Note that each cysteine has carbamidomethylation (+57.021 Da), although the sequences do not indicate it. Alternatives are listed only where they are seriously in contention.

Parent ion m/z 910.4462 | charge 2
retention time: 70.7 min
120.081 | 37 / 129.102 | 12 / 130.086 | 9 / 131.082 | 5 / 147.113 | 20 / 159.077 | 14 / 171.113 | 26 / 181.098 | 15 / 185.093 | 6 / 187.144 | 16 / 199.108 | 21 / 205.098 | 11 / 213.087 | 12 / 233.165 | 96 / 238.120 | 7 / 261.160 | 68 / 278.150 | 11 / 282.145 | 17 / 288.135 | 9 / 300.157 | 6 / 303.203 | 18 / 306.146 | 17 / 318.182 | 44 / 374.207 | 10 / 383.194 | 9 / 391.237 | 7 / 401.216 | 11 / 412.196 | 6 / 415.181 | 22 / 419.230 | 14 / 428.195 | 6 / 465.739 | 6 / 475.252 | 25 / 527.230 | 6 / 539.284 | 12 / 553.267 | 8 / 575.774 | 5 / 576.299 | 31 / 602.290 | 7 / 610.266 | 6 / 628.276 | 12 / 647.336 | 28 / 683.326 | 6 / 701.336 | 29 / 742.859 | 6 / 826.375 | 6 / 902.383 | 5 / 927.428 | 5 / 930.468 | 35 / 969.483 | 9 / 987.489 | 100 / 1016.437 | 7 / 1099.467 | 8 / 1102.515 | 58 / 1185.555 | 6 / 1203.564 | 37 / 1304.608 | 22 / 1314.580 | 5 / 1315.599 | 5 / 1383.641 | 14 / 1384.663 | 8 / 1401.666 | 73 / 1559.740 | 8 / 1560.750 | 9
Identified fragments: y1 (147.113); y3 (303.203); y5 (475.252); y6 (576.299); y7 (647.336); y9 (930.468); y9^2 (465.739); y11 (1102.515); y12 (1203.564); y12^2 (602.290); y13 (1304.608); y14 (1401.666); y14^2 (701.336); y16 (1559.740); b2 (261.160); b3 (318.182); b4 (419.230); y1-H2O (129.102); y1-NH3 (130.086); y12-H2O (1185.555); y15-H2O^2 (742.859); b4-H2O (401.216); b14-H2O (1384.663); a2 (233.165); a4 (391.237); internal-GT-CO (131.082); internal-GT (159.077); internal-TP-CO (171.113); internal-TP-H2O (181.098); internal-TP (199.108); internal-FG (205.098); internal-TPT-H2O (282.145); internal-FGT-H2O (288.135); internal-TPT (300.157); internal-FGT (306.146); internal-GPWA (412.196); internal-PTTN[+0.9840] (415.181); internal-PWATGD (628.276); immonium F (120.081); y16+i (1560.750)
Best match: LFGTPTTN[+0.9840]GPWATGDGVK - 0.99
Mods: deamidation on N8; Intensity explained: 76%; Backbone bonds with an ion: 12 of 17; Observed mass: 1818.878 Da; Stretches of unproven order: L1-F2, N8-G9, P10-W11, G14-D15, G16-V17

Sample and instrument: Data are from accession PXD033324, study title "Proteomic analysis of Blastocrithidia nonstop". Cell pellets lysed in SDT buffer, FASP digestion with trypsin; nanoLC on C18 (100 min gradient) coupled to an Orbitrap Elite, data-dependent top 10 HCD MS/MS. Sample conditions: organism: Blastocrithidia nonstop; strain: p57; material: cells; extract: tryptic peptides (FASP). Digestion protease: trypsin. Tandem mass spectra were obtained on LTQ Orbitrap Elite by means of HCD fragmentation.